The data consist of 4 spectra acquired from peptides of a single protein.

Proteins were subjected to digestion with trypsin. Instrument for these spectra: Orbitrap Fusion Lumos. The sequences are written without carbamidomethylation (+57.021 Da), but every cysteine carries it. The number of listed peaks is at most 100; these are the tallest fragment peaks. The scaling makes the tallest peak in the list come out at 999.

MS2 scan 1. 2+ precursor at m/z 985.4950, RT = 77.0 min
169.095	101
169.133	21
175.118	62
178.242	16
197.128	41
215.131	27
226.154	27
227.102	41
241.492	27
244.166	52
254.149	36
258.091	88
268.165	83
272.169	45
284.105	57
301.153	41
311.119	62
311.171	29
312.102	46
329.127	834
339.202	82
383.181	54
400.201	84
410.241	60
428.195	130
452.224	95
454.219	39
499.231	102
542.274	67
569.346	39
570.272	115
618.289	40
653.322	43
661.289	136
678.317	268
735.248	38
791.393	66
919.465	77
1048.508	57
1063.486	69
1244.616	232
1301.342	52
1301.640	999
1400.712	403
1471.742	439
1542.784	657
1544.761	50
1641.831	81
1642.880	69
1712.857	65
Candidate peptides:
#1 CPAVAAVGPVEQLPEYNR (confident, 99%)
Assignments: 175.118 y1+ | 452.224 y3+ | 678.317 y5+ | 791.393 y6+ | 919.465 y7+ | 1048.508 y8+ | 1244.616 y10+ | 1301.640 y11+ | 1400.712 y12+ | 1471.742 y13+ | 1542.784 y14+ | 1641.831 y15+ | 258.091 b2+ | 329.127 b3+ | 428.195 b4+ | 499.231 b5+ | 570.272 b6+ | 661.289 y5-NH3+ | 311.119 b3-H2O+ | 400.201 a4+ | 542.274 a6+ | 169.095 int PA | 169.133 int PV-CO | 197.128 int PV | 227.102 int PE | 254.149 int VGP | 268.165 int PAV | 339.202 int QLP | 410.241 int PAVAA

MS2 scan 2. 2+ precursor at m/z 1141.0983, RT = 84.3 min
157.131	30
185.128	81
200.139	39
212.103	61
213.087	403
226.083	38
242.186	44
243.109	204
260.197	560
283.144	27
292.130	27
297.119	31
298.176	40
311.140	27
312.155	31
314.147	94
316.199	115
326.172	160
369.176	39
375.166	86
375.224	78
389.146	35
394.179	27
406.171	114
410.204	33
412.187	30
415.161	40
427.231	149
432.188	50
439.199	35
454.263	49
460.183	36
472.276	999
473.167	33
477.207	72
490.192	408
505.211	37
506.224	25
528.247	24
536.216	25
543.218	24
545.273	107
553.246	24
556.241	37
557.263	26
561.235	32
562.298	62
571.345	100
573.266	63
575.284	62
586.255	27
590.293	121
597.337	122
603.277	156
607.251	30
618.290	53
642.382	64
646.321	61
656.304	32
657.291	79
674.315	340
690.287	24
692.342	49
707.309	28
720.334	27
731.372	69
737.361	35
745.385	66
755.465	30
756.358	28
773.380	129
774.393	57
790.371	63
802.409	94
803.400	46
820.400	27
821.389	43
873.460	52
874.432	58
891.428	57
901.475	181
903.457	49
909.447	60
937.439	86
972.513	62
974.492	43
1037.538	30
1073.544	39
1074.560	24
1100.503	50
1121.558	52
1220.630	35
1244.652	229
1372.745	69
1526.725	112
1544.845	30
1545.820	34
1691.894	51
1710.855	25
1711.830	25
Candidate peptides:
#1 LANQYFTAKPNYDIAVPDIK (confident, 99%)
Assignments: 260.197 y2+ | 375.224 y3+ | 472.276 y4+ | 571.345 y5+ | 642.382 y6+ | 755.465 y7+ | 1244.652 y11+ | 1372.745 y12+ | 1691.894 y15+ | 185.128 b2+ | 427.231 b4+ | 590.293 b5+ | 737.361 b6+ | 909.447 b8+ | 1037.538 b9+ | 1526.725 b13+ | 1710.855 b15+ | 242.186 y2-H2O+ | 454.263 y4-H2O+ | 410.204 b4-NH3+ | 573.266 b5-NH3+ | 720.334 b6-NH3+ | 821.389 b7-NH3+ | 891.428 b8-H2O+ | 157.131 a2+ | 562.298 a5+ | 312.155 int VPD | 314.147 int ANQ | 326.172 int PDI | 375.166 int PNY | 394.179 int YFT-H2O | 406.171 int NQY | 412.187 int YFT | 439.199 int QYF | 477.207 int ANQY | 490.192 int PNYD | 506.224 int NYDI | 603.277 int PNYDI | 674.315 int PNYDIA

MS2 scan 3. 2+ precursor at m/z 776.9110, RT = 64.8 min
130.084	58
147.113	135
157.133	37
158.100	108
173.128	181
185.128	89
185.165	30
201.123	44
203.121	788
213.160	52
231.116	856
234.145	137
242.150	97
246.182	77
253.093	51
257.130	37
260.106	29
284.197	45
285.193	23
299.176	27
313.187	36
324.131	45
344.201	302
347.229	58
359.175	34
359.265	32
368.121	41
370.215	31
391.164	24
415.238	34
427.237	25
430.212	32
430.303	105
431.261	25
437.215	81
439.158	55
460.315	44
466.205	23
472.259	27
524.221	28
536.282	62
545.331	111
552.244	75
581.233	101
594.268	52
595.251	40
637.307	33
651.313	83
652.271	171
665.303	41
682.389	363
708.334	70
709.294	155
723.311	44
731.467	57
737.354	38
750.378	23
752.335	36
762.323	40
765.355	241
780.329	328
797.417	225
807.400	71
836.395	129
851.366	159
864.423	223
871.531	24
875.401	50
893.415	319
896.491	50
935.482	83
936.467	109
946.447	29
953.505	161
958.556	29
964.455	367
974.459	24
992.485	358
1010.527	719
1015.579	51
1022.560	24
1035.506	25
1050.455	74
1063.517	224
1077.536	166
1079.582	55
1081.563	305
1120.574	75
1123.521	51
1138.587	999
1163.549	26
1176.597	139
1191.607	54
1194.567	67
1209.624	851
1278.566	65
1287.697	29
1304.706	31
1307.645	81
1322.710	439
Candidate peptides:
#1 MVLAGAGGVDHDALVK (confident, 99%)
Assignments: 147.113 y1+ | 246.182 y2+ | 359.265 y3+ | 430.303 y4+ | 545.331 y5+ | 682.389 y6+ | 797.417 y7+ | 896.491 y8+ | 953.505 y9+ | 1010.527 y10+ | 1081.563 y11+ | 1138.587 y12+ | 1209.624 y13+ | 1322.710 y14+ | 231.116 b2+ | 344.201 b3+ | 415.238 b4+ | 472.259 b5+ | 1123.521 b12+ | 1194.567 b13+ | 1307.645 b14+ | 130.084 y1-NH3+ | 1120.574 y12-H2O+ | 1191.607 y13-H2O+ | 1304.706 y14-H2O+ | 203.121 a2+ | 157.133 int LA-CO | 185.128 int LA | 185.165 int VL-CO | 213.160 int VL | 242.150 int LAG | 253.093 int DH | 284.197 int VLA | 313.187 int LAGA | 324.131 int HDA | 368.121 int DHD | 437.215 int HDAL | 439.158 int DHDA

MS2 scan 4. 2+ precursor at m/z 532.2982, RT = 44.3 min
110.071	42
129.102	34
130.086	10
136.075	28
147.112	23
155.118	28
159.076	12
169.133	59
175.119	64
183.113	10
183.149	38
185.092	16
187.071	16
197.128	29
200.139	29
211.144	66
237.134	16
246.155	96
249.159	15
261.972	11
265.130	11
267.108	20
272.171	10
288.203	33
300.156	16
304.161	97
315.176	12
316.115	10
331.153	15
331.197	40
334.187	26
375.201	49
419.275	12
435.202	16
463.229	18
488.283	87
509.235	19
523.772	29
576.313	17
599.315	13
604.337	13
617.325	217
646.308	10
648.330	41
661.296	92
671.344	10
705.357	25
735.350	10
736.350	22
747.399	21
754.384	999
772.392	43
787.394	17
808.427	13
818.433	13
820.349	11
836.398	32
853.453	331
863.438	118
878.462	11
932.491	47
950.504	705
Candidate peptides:
#1 IPVHELEAR (confident, 99%)
Assignments: 175.119 y1+ | 246.155 y2+ | 375.201 y3+ | 488.283 y4+ | 617.325 y5+ | 754.384 y6+ | 853.453 y7+ | 950.504 y8+ | 211.144 b2+ | 576.313 b5+ | 818.433 b7+ | 599.315 y5-H2O+ | 932.491 y8-H2O+ | 183.149 a2+ | 169.133 int PV-CO | 197.128 int PV | 237.134 int VH | 267.108 int HE | 334.187 int PVH | 463.229 int PVHE | 509.235 int HELE | 705.357 int PVHELE | 110.071 imm. H

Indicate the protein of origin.
Mitochondrial-processing peptidase subunit beta (g.26414, A0A1B6GLP2, Cuerna arida).

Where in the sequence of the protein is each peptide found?
MVLAGAGGVDHDALVK (224-239), LANQYFTAKPNYDIAVPDIK (240-259), IPVHELEAR (417-425), CPAVAAVGPVEQLPEYNR (446-463).

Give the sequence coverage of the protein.
Coverage: 63 of 473 residues, 13%.